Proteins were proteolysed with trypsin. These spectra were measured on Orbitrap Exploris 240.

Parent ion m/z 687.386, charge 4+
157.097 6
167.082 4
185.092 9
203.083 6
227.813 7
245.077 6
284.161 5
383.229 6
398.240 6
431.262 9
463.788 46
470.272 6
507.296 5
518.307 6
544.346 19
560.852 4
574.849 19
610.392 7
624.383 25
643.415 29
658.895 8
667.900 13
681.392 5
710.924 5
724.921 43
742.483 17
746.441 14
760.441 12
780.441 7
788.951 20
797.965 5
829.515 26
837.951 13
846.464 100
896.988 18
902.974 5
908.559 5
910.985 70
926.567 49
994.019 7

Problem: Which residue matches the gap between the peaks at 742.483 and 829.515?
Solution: The separation is 87.032, consistent with serine (S) at residue mass 87.032.

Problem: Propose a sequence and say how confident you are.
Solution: RAIEAPLRQIVSNAGDEPSVVINAVK
ID confidence: 99%
Close rivals: none in contention

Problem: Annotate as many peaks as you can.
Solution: y4 (431.262), y5 (544.346), y6 (643.415), y7 (742.483), y8 (829.515), y9 (926.567), y9(2+) (463.788), b4 (470.272), b9(2+) (518.307), b10(2+) (574.849), b11(2+) (624.383), b12(2+) (667.900), b13(2+) (724.921), b14(2+) (760.441), b14(3+) (507.296), b15(2+) (788.951), b16(2+) (846.464), b17(2+) (910.985), y9-H2O (908.559), b12-H2O(2+) (658.895), b15-NH3(2+) (780.441), b16-NH3(2+) (837.951), b19-H2O(2+) (994.019), internal PS-CO (157.097), internal PS-H2O (167.082), internal PS (185.092), internal DE (245.077), internal PSV (284.161), internal PSVV (383.229), internal VINA (398.240)

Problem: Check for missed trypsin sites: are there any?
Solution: The chain stayed uncut after R1 and R8, which makes 2.